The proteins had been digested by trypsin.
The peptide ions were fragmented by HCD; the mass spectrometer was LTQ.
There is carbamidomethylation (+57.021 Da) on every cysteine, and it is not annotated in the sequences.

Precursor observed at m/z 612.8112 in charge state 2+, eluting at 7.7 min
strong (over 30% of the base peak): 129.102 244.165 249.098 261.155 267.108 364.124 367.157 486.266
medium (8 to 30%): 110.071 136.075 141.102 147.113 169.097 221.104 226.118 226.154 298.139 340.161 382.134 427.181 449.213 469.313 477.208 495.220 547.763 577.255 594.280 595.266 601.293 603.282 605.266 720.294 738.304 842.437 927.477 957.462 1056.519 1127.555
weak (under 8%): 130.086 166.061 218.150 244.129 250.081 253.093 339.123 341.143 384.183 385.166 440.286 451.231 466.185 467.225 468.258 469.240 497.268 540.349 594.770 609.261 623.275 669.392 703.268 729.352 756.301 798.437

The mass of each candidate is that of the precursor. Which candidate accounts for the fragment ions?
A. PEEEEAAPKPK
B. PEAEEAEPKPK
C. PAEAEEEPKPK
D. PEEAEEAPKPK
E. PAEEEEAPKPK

E, PAEEEEAPKPK. b and y ions with a match: 6 for A, 10 for B, 9 for C, 9 for D and 13 for E.

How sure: 99%
Ions assigned:
| m/z | ion |
|---|---|
| 129.102 | y1-H2O |
| 244.165 | y2 |
| 169.097 | b2 |
| 226.154 | y2-H2O |
| 141.102 | a2 |
| 147.113 | y1 |
| 1056.519 | y9 |
| 298.139 | b3 |
| 1127.555 | y10 |
| 469.313 | y4 |
| 927.477 | y8 |
| 427.181 | b4 |
| 540.349 | y5 |
| 130.086 | y1-NH3 |
| 756.301 | b7 |
| 798.437 | y7 |
| 669.392 | y6 |